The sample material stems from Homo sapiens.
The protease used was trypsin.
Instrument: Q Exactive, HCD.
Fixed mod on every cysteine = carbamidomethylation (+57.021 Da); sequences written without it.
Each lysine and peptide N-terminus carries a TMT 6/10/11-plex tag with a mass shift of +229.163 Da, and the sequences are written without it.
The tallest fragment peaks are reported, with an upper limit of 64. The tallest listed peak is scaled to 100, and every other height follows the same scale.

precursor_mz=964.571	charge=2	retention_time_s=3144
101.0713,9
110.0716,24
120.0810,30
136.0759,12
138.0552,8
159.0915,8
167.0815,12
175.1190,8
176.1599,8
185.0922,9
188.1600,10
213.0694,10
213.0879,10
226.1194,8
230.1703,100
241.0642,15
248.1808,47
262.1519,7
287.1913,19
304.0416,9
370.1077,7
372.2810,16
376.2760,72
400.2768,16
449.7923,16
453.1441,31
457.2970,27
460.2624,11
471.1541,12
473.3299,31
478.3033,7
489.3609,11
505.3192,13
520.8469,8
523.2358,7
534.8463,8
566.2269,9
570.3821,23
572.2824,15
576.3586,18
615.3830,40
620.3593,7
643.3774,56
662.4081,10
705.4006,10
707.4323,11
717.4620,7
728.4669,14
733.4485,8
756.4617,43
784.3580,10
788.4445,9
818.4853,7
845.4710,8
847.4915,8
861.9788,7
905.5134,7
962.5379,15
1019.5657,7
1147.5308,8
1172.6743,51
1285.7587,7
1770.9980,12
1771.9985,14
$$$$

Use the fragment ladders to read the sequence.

The 2+ precursor at m/z 964.571 corresponds to a neutral mass of 1927.127 Da.

Stepping through the y ions from the C-terminus, beginning from water plus a proton (19.018):
y1 376.2760: +357.2582 = K(+229.16)
y2 505.3192: +129.0432 = E
y3 576.3586: +71.0394 = A
y4 705.4006: +129.0420 = E
y5 818.4853: +113.0847 = L/I
y6 905.5134: +87.0281 = S
y7 962.5379: +57.0245 = G
y9 1172.6743: +210.1364 = perhaps L/I + P (order unknown)
y10 1285.7587: +113.0844 = L/I
Subtract the last y ion from the whole peptide (MH+): 642.38 = unidentified residues

b ions in order from the N-terminus, measured from a proton (1.007):
b1 287.1913: +286.1840 = G with the terminal +229.16
b2 400.2768: +113.0855 = L/I
b3 457.2970: +57.0202 = G
b4 643.3774: +186.0804 = W
b5 756.4617: +113.0843 = L/I

These singly charged ions give only part of the sequence: GLGWL(210.1364 Da)GSLEAEK. Leu and Ile weigh the same, so both are written L.

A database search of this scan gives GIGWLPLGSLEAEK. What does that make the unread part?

- PL: calculated 210.137, observed 210.1364
Total: 1927.118 Da calculated, 1927.127 Da from the precursor.

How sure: confident
Explained peaks:
imm(W)	159.0915
cleaved tag	230.1703
b1	287.1913
a2	372.2810
y1	376.2760
b2	400.2768
b3	457.2970
y2	505.3192
y3	576.3586
a4	615.3830
b4	643.3774
y4	705.4006
a5	728.4669
b5	756.4617
y5	818.4853
y6	905.5134
y7	962.5379
y9	1172.6743
y10	1285.7587